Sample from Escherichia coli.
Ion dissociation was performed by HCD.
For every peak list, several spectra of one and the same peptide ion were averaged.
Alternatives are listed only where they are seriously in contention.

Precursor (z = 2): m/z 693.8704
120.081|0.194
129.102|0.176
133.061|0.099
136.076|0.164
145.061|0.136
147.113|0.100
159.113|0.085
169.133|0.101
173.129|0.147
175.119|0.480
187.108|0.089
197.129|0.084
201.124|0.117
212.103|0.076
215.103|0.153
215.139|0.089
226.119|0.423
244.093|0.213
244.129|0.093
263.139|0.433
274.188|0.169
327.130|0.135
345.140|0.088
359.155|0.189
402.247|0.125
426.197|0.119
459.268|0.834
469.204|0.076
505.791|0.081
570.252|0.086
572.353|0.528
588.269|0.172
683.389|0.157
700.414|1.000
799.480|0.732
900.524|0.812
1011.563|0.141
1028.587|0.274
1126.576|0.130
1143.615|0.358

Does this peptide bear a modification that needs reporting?
No, none.

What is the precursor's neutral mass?
With 1.00728 as the proton mass, (m/z − 1.00728) × 2 = 1385.726 Da.

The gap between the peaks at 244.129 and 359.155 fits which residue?
That is a gap of 115.026, so it matches aspartate (D) (residue mass 115.027).

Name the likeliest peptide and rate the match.
GSVDQTVQLGQVR
Probability correct: 0.99

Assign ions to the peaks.
700.414 -> y6 | 459.268 -> y4 | 900.524 -> y8 | 799.480 -> y7 | 572.353 -> y5 | 175.119 -> y1 | 226.119 -> b3-H2O | 1143.615 -> y10 | 1028.587 -> y9 | 244.093 -> internal DQ | 359.155 -> b4 | 588.269 -> b6 | 274.188 -> y2 | 683.389 -> y6-NH3 | 215.103 -> internal VD | 173.129 -> internal TV-CO | 1011.563 -> y9-NH3 | 145.061 -> b2 | 327.130 -> internal DQT-H2O | 402.247 -> y3 | 201.124 -> internal TV | 244.129 -> b3 | 187.108 -> internal SV | 345.140 -> internal DQT | 570.252 -> b6-H2O | 159.113 -> internal SV-CO | 505.791 -> y9-H2O++ | 469.204 -> b5-H2O

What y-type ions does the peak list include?
y1, y2, y3, y4, y5, y6, y7, y8, y9 and y10.